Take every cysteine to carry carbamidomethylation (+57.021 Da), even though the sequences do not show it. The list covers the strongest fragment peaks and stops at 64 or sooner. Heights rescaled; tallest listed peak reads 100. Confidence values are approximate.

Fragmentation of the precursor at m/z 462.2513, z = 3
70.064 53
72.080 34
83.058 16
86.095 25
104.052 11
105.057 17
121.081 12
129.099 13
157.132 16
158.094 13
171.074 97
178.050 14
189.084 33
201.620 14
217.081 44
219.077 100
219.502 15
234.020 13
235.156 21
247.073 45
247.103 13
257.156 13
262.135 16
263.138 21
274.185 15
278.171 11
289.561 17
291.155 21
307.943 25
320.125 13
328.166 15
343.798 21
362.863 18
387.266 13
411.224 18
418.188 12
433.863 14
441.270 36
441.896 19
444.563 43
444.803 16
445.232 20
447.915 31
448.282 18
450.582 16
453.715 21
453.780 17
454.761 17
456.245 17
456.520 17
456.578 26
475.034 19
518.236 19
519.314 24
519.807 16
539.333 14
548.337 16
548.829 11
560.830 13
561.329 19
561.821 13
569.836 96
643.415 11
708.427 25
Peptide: not identified

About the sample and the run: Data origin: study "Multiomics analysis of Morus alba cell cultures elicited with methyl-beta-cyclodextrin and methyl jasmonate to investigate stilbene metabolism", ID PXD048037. Source organism: Morus alba. Experimental condition: material: suspension culture cells; extract: total protein, phenol extraction, tryptic digest. Enzymatic digestion was performed using trypsin. The instrument was 6550 iFunnel Q-TOF LC/MS, and the fragmentation method was CID.